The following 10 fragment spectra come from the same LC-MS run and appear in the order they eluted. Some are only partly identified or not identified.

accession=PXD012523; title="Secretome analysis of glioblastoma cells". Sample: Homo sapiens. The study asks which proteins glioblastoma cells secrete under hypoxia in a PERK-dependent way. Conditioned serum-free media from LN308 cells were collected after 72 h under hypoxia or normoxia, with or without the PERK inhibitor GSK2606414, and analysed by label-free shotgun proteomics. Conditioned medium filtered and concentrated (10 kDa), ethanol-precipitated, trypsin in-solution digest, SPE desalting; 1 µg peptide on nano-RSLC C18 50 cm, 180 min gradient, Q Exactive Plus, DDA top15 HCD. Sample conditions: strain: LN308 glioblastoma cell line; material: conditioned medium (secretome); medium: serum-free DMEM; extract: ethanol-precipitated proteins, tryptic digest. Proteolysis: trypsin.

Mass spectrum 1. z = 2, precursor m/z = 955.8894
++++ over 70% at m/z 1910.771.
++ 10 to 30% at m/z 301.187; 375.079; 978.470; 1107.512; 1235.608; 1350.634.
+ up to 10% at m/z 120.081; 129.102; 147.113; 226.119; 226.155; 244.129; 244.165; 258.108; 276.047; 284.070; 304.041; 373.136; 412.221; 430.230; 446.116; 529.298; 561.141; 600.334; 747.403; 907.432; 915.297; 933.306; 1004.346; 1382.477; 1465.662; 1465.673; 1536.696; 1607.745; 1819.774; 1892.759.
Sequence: unidentified

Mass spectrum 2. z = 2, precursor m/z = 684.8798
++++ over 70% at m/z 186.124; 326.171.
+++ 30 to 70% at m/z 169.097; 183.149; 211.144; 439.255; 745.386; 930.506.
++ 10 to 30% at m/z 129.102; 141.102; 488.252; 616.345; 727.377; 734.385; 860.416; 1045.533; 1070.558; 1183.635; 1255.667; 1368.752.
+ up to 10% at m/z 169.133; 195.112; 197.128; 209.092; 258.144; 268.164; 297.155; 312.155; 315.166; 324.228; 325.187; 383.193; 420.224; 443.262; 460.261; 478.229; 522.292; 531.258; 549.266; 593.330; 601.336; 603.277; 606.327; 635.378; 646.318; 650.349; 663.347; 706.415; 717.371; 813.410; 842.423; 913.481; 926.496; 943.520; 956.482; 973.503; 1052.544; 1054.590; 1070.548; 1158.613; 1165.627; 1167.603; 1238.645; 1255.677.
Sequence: unidentified

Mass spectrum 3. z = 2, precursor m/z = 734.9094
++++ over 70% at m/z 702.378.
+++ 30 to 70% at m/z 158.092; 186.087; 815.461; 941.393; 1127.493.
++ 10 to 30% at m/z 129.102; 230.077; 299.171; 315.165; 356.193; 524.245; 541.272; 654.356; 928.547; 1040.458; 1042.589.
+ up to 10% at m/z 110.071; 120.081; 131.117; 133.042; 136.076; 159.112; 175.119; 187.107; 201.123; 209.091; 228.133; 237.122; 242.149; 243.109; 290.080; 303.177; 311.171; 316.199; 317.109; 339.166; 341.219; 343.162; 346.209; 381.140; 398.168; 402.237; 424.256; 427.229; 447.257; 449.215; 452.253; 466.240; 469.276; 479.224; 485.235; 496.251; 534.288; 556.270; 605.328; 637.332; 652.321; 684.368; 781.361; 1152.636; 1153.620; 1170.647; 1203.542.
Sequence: unknown

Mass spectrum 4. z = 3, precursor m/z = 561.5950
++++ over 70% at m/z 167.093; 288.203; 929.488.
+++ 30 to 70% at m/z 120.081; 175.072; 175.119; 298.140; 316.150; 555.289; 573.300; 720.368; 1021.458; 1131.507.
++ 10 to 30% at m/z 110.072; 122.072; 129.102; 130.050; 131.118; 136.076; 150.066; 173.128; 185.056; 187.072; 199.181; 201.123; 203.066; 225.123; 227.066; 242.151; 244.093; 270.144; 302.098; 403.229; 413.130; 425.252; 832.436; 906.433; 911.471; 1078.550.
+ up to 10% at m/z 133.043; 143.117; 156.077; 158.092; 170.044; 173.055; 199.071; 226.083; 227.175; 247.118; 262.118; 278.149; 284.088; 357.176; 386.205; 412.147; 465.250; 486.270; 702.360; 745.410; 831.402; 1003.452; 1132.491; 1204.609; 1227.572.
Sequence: no confident match

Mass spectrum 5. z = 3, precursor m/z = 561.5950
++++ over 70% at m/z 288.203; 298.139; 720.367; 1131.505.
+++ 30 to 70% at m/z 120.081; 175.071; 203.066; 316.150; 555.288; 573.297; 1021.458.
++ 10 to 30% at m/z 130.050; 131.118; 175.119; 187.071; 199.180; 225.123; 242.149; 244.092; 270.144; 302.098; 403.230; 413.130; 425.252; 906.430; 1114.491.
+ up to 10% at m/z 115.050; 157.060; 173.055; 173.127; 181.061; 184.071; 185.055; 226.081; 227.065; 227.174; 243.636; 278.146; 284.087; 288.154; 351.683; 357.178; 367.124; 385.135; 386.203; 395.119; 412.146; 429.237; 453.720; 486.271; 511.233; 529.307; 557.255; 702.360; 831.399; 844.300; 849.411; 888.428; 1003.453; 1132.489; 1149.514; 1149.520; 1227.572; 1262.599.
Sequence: no reliable match

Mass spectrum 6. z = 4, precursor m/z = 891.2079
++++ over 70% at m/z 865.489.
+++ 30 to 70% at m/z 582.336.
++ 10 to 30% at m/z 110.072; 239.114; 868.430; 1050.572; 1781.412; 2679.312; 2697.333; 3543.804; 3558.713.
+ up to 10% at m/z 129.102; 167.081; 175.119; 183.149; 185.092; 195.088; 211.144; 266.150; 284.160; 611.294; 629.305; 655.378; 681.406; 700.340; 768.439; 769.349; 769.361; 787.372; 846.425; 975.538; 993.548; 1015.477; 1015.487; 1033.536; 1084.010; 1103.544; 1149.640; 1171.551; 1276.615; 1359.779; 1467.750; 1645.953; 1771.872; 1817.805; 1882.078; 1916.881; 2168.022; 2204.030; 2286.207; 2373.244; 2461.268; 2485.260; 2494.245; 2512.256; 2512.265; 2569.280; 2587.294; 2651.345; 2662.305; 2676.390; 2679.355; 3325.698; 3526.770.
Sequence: unknown

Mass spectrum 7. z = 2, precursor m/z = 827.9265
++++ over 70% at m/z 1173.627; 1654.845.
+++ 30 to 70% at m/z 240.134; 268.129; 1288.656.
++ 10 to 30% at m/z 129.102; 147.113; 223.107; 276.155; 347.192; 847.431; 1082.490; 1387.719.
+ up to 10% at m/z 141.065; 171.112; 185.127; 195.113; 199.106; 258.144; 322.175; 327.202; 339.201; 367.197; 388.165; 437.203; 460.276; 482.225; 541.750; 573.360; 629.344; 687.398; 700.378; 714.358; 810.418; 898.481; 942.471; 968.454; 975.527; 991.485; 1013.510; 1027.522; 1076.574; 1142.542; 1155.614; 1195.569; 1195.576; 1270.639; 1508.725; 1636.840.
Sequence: no reliable match

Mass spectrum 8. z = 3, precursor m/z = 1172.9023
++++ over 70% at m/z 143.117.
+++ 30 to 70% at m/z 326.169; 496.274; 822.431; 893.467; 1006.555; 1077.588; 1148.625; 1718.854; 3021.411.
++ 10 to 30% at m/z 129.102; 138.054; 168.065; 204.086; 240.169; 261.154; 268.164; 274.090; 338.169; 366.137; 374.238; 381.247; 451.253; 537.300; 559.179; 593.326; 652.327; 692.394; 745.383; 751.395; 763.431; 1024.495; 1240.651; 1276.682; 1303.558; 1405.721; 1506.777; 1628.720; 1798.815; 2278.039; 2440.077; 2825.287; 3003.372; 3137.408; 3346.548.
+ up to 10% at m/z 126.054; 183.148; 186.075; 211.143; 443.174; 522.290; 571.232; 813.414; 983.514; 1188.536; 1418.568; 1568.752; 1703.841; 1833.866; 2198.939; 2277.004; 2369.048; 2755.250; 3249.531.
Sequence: no reliable match

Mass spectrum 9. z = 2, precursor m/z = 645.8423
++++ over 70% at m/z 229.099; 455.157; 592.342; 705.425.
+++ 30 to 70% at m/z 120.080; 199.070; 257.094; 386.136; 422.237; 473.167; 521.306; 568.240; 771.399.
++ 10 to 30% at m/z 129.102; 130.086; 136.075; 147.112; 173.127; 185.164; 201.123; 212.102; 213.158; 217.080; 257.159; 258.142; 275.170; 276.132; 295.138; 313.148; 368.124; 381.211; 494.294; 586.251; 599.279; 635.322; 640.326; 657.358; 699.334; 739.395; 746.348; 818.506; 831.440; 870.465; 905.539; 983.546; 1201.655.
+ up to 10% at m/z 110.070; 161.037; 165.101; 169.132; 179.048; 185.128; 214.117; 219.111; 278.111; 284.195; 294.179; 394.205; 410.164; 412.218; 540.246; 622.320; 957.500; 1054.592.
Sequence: unknown

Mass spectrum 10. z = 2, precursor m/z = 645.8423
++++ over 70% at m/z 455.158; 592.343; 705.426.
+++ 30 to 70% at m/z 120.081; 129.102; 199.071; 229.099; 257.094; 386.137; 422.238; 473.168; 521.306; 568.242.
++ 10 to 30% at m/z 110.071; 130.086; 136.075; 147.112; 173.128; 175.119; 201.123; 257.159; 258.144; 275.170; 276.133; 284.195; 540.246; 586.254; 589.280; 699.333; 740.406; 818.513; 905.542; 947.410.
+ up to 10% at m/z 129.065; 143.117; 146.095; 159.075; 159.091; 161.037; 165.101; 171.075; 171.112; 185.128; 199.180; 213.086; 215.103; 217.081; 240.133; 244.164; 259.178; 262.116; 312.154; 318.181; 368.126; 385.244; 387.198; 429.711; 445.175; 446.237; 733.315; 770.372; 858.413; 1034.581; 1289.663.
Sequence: unknown